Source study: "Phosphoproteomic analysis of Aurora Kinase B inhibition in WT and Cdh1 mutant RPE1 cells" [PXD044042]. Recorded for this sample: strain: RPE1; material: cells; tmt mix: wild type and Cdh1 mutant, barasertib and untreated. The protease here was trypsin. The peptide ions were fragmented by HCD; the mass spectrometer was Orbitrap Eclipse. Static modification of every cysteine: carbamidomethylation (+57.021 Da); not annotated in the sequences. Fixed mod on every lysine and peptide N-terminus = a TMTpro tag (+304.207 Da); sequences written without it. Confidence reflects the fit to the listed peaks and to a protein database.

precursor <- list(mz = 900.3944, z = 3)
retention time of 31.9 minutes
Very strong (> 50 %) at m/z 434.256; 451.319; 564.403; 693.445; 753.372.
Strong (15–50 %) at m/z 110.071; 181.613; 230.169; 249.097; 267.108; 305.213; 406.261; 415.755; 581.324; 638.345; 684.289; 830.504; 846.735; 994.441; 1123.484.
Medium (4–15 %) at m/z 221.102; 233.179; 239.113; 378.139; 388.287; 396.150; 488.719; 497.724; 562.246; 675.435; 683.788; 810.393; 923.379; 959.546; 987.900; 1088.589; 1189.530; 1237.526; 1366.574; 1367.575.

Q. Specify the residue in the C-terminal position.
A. K, that is, lysine.

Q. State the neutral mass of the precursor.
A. In daltons, 2698.161, from (m/z − 1.00728) × 3.

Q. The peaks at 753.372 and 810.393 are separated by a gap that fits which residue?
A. The separation is 57.021, consistent with glycine (G) at residue mass 57.021.

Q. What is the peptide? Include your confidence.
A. EFGDGS[Phospho]DENEM[Oxidation]EEHELK (prob. 99%)

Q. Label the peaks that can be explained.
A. 451.319 y1, 564.403 y2, 693.445 y3, 830.504 y4, 415.755 y4++, 959.546 y5, 1088.589 y6, 434.256 b1, 581.324 b2, 638.345 b3, 753.372 b4, 810.393 b5, 675.435 y3-H2O, 994.441 b7-H3PO4, 1123.484 b8-H3PO4, 1237.526 b9-H3PO4, 1366.574 b10-H3PO4, 406.261 a1, 239.113 internal EH-CO, 249.097 internal EH-H2O, 267.108 internal EH, 378.139 internal EEH-H2O, 396.150 internal EEH, 110.071 immonium H, 305.213 tag ion, 1367.575 b10-H3PO4 iso1

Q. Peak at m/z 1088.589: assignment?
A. The annotation at m/z 1088.589 is y6, which stands for the last 6 residues (EEHELK), charge 1+.

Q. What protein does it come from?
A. DnaJ homolog subfamily C member 21 (DNAJC21, Q5F1R6), residues 278 to 294.